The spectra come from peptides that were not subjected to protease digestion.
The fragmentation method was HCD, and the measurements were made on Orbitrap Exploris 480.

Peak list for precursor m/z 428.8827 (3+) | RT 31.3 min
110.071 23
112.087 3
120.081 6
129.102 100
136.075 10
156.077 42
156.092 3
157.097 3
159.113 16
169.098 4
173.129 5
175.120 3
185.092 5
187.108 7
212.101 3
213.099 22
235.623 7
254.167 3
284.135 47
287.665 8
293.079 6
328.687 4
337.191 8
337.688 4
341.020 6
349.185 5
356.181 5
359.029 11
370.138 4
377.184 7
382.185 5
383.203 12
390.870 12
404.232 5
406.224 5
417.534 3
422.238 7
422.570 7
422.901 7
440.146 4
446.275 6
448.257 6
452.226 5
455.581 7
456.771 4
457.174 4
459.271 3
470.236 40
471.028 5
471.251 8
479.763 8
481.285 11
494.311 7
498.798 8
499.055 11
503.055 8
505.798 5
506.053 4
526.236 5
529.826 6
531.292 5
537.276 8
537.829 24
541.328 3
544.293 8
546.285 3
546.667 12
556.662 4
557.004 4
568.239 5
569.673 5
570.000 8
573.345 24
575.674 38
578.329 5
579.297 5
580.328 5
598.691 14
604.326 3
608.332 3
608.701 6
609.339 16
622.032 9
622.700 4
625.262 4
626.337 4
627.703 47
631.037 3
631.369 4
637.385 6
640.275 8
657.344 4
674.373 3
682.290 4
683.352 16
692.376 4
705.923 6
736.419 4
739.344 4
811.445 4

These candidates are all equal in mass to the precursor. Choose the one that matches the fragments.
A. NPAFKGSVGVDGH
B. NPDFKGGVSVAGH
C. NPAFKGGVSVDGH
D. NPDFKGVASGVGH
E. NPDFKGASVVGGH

B; NPDFKGGVSVAGH. Number of matched b and y ions: 4 for A, 13 for B, 4 for C, 9 for D and 9 for E.

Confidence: very high
Fragment ions:
m/z 110.071: imm. H
m/z 120.081: imm. F
m/z 156.077: y1
m/z 212.101: b2
m/z 213.099: y2
m/z 235.623: y5^2
m/z 284.135: y3
m/z 383.203: y4
m/z 390.870: y12^3
m/z 406.224: y9^2
m/z 452.226: y5-H2O
m/z 457.174: b4-NH3
m/z 470.236: y5
m/z 471.251: y10-NH3^2
m/z 479.763: y10^2
m/z 537.276: y11^2
m/z 626.337: y7
m/z 683.352: y8
m/z 811.445: y9